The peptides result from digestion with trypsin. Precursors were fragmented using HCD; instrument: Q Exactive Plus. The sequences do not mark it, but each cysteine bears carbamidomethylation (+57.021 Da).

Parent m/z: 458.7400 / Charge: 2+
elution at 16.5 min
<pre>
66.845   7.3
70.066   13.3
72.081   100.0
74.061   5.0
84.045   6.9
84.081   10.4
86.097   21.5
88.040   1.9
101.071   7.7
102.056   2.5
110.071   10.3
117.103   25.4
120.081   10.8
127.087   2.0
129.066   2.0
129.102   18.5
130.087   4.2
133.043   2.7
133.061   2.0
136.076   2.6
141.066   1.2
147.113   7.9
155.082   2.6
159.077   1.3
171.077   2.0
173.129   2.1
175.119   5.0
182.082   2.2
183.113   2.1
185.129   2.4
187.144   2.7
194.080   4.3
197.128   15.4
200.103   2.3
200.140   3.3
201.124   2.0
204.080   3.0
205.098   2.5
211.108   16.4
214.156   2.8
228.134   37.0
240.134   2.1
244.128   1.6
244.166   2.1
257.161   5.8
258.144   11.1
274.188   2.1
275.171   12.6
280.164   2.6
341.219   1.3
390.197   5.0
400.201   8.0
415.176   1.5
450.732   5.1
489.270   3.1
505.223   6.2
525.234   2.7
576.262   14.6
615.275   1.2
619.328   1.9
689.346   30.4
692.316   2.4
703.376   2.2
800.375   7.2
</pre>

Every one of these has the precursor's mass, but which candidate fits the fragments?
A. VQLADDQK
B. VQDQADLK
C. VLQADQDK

Chosen: A (VQLADDQK).

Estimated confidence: firm
Assignments:
* 72.081 = imm V
* 228.134 = b2+
* 689.346 = y6+
* 86.097 = imm L/I
* 129.102 = y1-H2O+
* 211.108 = b2-NH3+
* 576.262 = y5+
* 275.171 = y2+
* 258.144 = y2-NH3+
* 84.081 = imm K-NH3
* 400.201 = y7-H2O++
* 147.113 = y1+
* 101.071 = imm Q
* 800.375 = y7-NH3+
* 84.045 = imm Q-NH3
* 505.223 = y4+
* 257.161 = y2-H2O+
* 390.197 = y3+
* 130.087 = y1-NH3+
* 200.140 = a2+
* 185.129 = LA internal
* 88.040 = imm D
* 341.219 = b3+